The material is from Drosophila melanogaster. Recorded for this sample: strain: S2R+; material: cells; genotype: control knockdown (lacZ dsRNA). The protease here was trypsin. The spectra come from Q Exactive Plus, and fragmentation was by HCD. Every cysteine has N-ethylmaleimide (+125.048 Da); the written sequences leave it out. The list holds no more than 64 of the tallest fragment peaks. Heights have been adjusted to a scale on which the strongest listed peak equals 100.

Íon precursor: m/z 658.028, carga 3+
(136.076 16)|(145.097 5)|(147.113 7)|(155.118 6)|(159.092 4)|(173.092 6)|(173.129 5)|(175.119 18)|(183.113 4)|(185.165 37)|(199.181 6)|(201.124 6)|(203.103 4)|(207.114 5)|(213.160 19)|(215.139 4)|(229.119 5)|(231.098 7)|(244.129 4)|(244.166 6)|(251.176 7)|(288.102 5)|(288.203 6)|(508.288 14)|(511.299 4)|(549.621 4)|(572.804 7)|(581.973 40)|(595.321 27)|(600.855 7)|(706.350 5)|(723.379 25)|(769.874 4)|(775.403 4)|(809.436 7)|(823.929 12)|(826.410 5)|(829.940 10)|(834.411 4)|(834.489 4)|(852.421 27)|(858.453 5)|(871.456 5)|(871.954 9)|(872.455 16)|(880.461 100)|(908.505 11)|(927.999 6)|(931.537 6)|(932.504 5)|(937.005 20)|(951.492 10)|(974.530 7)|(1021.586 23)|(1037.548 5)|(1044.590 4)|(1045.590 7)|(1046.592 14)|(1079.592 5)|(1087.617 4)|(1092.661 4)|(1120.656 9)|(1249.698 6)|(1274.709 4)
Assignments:
m/z 175.119: y1 +R
m/z 288.203: y2 +I
m/z 508.288: y4 +GY
m/z 595.321: y5 +S
m/z 723.379: y6 +Q
m/z 852.421: y7 +E
m/z 951.492: y8 +V
m/z 1274.709: y11 +PIL
m/z 829.940: y13^2 +CR
m/z 880.461: y14^2 +T
m/z 937.005: y15^2 +L
m/z 213.160: b2 +VL
m/z 908.505: b7
m/z 1021.586: b8 +L
m/z 511.299: b8^2
m/z 1120.656: b9 +V
m/z 1249.698: b10 +E
m/z 706.350: y6-NH3
m/z 834.411: y7-H2O
m/z 871.456: y14-H2O^2
m/z 871.954: y14-NH3^2
m/z 927.999: y15-H2O^2
m/z 185.165: a2
m/z 1092.661: a9
m/z 201.124: internal VE-CO
m/z 215.139: internal LT
m/z 229.119: internal VE
m/z 136.076: immonium Y
m/z 872.455: y14-NH3^2 isotope
Candidate: VLTCRPILVEQSGYIR
Confidence in the match: very strong
Mods: only the fixed ones
Formula: C88H146N24O25S
Calculated monoisotopic mass: 1971.0612 Da
Intensity explained: 66%
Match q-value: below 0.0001